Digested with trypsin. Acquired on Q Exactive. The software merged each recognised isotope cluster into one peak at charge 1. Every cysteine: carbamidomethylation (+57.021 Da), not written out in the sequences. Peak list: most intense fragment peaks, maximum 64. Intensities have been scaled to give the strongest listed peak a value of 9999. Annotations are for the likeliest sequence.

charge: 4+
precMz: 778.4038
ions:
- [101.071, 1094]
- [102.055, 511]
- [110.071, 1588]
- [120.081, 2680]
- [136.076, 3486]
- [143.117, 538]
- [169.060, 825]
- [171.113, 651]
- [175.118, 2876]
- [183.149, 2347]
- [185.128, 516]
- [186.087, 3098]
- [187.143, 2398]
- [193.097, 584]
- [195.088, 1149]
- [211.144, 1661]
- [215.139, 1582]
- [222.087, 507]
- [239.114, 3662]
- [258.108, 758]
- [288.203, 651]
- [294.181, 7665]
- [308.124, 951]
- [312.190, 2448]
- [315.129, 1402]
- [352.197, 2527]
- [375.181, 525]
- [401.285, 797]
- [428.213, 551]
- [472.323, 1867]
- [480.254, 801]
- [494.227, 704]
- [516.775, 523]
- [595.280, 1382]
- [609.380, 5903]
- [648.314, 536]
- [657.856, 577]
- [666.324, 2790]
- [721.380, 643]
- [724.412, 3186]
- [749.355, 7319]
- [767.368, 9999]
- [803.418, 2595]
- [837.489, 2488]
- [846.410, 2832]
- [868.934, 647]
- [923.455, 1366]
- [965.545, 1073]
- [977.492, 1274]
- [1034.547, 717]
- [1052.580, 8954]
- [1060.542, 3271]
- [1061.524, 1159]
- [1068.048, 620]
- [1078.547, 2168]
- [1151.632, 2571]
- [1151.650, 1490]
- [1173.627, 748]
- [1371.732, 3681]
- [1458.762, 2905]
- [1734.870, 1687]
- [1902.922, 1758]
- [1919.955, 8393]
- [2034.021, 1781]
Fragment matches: 175.118 = y1, 288.203 = y2, 401.285 = y3, 472.323 = y4, 609.380 = y5, 724.412 = y6, 837.489 = y7, 965.545 = y8, 1052.580 = y9, 1151.650 = y10, 657.856 = y11(2+), 1371.732 = y12, 1458.762 = y13, 803.418 = y14(2+), 1734.870 = y15, 1919.955 = y17, 239.114 = b2, 352.197 = b3, 480.254 = b4, 595.280 = b5, 666.324 = b6, 767.368 = b7, 977.492 = b9, 1078.547 = b10, 721.380 = y13-17(2+), 923.455 = y16-17(2+), 1902.922 = y17-17, 648.314 = b6-18, 749.355 = b7-18, 375.181 = b7-18(2+), 846.410 = b8-18, 1060.542 = b10-18, 1061.524 = b10-17, 1173.627 = b11-18, 143.117 = internal LG-28, 171.113 = internal LG, 183.149 = internal PL-28, 185.128 = internal AL, 186.087 = internal GQ, 187.143 = internal LT-28, 211.144 = internal PL, 215.139 = internal LT, 258.108 = internal QE, 294.181 = internal TPL-18, 308.124 = internal SGY, 312.190 = internal TPL, 315.129 = internal QDA, 428.213 = internal LQDA, 101.071 = immonium Q, 102.055 = immonium E, 110.071 = immonium H, 120.081 = immonium F, 136.076 = immonium Y
Match: THLQDATPLTLGQEFSGYVSQLDHALIR, probability 99%
PTMs: none
Molecular formula: C138H216N38O44
Theoretical neutral mass: 3109.5833 Da
Error: +0.9 ppm
Explained intensity: 92%
Observed mass: 3109.586 Da
Residues whose order the peaks leave open: T1-H2, P8-L9, G12-Q13